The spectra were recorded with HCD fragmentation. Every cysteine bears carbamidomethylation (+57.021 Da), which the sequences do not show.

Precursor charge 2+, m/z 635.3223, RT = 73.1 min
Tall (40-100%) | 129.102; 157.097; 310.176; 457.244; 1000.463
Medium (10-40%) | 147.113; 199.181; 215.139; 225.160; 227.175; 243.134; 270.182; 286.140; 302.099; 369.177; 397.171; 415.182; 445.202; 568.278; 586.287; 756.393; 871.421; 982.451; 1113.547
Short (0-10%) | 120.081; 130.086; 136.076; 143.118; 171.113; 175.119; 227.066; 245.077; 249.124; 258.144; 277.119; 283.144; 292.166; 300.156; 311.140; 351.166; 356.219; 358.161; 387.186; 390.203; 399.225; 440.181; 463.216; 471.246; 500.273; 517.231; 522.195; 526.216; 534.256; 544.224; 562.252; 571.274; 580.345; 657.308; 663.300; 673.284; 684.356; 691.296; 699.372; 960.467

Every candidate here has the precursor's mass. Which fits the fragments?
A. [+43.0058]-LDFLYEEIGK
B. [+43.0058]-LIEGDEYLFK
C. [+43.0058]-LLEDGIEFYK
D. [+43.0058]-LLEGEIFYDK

Option C: [+43.0058]-LLEDGIEFYK.

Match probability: 99%
Assignments:
ion	m/z
a1	129.102
b1	157.097
y8	1000.463
y3	457.244
y2	310.176
y4	586.287
y7	871.421
y6	756.393
LEDG internal	415.182
y9	1113.547
y1	147.113
b2	270.182
y8-H2O	982.451
LE internal	243.134
y4-H2O	568.278
DGI internal	286.140
EDG internal	302.099
LE-CO internal	215.139
Imm-Y	136.076
y1-NH3	130.086
EF internal	277.119
FY-CO internal	283.144
GIE internal	300.156
LED internal	358.161
y5	699.372
GI-CO internal	143.118
Imm-F	120.081
GI internal	171.113
EF-CO internal	249.124
ED-H2O internal	227.066
FY internal	311.140
b6	684.356
y2-H2O	292.166
b5	571.274
b3	399.225
b8	960.467
EFY internal	440.181
IEF internal	390.203
ED internal	245.077